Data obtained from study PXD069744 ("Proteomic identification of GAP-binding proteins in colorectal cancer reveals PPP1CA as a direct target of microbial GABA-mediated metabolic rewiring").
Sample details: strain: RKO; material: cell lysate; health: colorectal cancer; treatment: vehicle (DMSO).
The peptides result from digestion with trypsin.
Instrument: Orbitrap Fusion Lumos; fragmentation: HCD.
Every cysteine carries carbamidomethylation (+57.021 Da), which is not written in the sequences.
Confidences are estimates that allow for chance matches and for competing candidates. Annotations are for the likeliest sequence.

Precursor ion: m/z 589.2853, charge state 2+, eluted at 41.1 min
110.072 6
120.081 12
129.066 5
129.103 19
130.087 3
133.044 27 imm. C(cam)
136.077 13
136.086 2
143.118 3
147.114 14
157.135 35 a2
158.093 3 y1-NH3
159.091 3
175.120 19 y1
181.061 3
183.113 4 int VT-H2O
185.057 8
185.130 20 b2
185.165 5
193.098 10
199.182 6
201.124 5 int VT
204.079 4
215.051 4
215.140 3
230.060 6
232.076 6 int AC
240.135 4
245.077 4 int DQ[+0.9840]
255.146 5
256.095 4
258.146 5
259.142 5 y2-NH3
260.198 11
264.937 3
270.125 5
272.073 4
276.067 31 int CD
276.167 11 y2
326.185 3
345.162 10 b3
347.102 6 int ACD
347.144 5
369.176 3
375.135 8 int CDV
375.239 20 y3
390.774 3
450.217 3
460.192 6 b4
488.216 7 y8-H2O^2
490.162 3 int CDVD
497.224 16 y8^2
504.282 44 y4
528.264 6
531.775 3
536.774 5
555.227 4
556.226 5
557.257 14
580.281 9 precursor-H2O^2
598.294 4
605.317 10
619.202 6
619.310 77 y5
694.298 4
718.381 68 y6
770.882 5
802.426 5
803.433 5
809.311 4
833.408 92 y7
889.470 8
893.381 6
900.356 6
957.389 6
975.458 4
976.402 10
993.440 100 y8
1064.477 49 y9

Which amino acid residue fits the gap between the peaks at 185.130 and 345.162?
For a gap of 160.032, the match is cysteine (C) with carbamidomethylation, with residue mass 160.031.

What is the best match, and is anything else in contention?
LACDVDQ[+0.9840]VTR
Conf.: 99%

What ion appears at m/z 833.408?
The ion observed at m/z 833.408 is y7. It represents the last 7 residues (DVDQVTR), charge 1+.

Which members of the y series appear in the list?
y1, y2, y3, y4, y5, y6, y7, y8 and y9.